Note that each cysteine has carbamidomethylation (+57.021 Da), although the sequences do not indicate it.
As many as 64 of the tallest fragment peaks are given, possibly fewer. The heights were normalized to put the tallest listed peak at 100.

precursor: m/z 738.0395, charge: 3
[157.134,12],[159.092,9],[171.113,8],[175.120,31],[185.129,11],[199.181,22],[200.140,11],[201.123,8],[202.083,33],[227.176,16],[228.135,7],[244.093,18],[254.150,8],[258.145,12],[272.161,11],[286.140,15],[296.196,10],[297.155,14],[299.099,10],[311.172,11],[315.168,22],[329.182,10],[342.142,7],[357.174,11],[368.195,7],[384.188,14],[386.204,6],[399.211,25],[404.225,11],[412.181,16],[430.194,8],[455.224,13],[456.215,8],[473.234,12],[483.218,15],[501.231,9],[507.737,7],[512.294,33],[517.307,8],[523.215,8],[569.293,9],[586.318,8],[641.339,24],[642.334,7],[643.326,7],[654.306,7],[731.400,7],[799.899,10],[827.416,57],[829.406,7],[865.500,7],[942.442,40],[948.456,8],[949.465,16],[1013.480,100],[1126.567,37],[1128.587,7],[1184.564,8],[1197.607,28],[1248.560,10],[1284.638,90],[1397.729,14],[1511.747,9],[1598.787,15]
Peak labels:
* 175.120 = y1
* 399.211 = y3
* 512.294 = y4
* 641.339 = y5
* 827.416 = y6
* 942.442 = y7
* 1013.480 = y8
* 1126.567 = y9
* 1197.607 = y10
* 1284.638 = y11
* 1397.729 = y12
* 1511.747 = y13
* 1598.787 = y14
* 799.899 = y14(2+)
* 949.465 = y17(2+)
* 258.145 = b3
* 315.168 = b4
* 430.194 = b5
* 501.231 = b6
* 297.155 = b4-H2O
* 412.181 = b5-H2O
* 483.218 = b6-H2O
* 473.234 = a6
* 157.134 = int. AI-CO
* 171.113 = int. GI
* 185.129 = int. AI
* 200.140 = int. NI-CO
* 201.123 = int. IS
* 202.083 = int. SN
* 228.135 = int. NI
* 244.093 = int. GDA
* 254.150 = int. AIS-H2O
* 272.161 = int. AIS
* 286.140 = int. IGD
* 357.174 = int. IGDA
* 386.204 = int. AISN
* 159.092 = imm W
Rank 1: SGIGDAISNISAIADWELSHR, 0.99
Molecular formula: C95H150N28O33; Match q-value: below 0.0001; Neutral mass: 2211.097 Da; Residues whose order the peaks leave open: S1-I3, S19-H20

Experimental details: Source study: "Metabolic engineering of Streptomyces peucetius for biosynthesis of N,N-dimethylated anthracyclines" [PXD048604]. The sample was obtained from Streptomyces peucetius subsp. caesius. Peptides were produced with trypsin as the protease. The mass spectrometer used was Q Exactive HF, with HCD as the fragmentation method.